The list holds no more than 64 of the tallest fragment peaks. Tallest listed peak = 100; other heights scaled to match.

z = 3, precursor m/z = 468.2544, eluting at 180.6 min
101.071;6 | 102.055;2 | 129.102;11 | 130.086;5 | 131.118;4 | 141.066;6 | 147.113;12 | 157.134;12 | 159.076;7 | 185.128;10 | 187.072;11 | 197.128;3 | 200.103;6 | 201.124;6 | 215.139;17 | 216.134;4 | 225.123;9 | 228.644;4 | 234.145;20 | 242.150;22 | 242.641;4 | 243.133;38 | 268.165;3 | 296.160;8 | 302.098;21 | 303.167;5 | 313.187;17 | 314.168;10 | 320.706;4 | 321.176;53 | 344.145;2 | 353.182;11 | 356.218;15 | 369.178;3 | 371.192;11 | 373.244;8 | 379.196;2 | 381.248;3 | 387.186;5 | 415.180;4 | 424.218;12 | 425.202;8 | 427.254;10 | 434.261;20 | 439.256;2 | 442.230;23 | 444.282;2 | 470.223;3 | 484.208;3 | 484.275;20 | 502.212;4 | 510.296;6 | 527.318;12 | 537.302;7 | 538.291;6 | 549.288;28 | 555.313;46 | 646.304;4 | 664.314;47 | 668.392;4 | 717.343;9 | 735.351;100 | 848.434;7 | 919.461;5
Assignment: LEIQALADDVTSK (prob. 70%) or LEIQAIAEDVSSK (prob. 25%)
More than one sequence is compatible with the scan.
Annotated peaks (first sequence):
| m/z | ion |
|---|---|
| 147.113 | y1 |
| 234.145 | y2 |
| 434.261 | y4 |
| 549.288 | y5 |
| 664.314 | y6 |
| 735.351 | y7 |
| 848.434 | y8 |
| 243.133 | b2 |
| 356.218 | b3 |
| 484.275 | b4 |
| 555.313 | b5 |
| 668.392 | b6 |
| 129.102 | y1-H2O |
| 130.086 | y1-NH3 |
| 216.134 | y2-H2O |
| 646.304 | y6-H2O |
| 717.343 | y7-H2O |
| 225.123 | b2-H2O |
| 537.302 | b5-H2O |
| 538.291 | b5-NH3 |
| 215.139 | a2 |
| 527.318 | a5 |
| 157.134 | int(AL-CO) |
| 159.076 | int(AD-CO) |
| 185.128 | int(AL) |
| 187.072 | int(AD) |
| 200.103 | int(QA) |
| 201.124 | int(VT) |
| 242.150 | int(IQ) |
| 302.098 | int(ADD) |
| 313.187 | int(IQA) |
| 353.182 | int(EIQ-H2O) |
| 371.192 | int(EIQ) |
| 415.180 | int(LADD) |
| 442.230 | int(EIQA) |
| 101.071 | immonium Q |
| 102.055 | immonium E |

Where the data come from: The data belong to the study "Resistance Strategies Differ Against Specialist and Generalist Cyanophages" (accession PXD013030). Sample details: organism: Synechococcus; treatment: cyanophage infection. Proteins were proteolysed with trypsin. The peptide ions were fragmented by HCD; the mass spectrometer was Q Exactive.